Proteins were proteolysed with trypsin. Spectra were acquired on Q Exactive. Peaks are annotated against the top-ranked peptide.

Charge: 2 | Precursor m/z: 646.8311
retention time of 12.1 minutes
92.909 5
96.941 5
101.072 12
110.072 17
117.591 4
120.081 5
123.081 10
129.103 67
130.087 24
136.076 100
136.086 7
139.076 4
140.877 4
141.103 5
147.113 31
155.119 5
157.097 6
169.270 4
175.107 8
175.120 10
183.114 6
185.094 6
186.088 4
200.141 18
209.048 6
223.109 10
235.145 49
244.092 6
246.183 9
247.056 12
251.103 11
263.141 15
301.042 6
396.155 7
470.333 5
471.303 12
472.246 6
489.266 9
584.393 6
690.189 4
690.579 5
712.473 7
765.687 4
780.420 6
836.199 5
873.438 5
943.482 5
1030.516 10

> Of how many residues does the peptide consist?
10 residues long.

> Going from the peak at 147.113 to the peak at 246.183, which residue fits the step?
The match is valine (V): gap 99.070, residue mass 99.068.

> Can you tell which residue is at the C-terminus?
K, that is, lysine.

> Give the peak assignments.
[(129.103, "y1-H2O"), (130.087, "y1-NH3"), (136.076, "immonium Y"), (147.113, "y1"), (223.109, "internal-YS-CO"), (235.145, "a2"), (244.092, "internal-NE"), (246.183, "y2"), (251.103, "internal-YS"), (263.141, "b2"), (472.246, "y7++"), (489.266, "y4"), (780.420, "y6"), (943.482, "y7"), (1030.516, "y8")]

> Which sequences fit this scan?
VYSYYKNEVK (almost certain, 99%)

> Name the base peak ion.
The ion observed at m/z 136.076 is immonium Y. It represents the immonium ion of tyrosine.

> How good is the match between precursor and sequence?
theoretical_mz=646.8297; error=+2.2 ppm.

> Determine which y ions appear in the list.
y1, y2, y4, y6, y7 and y8.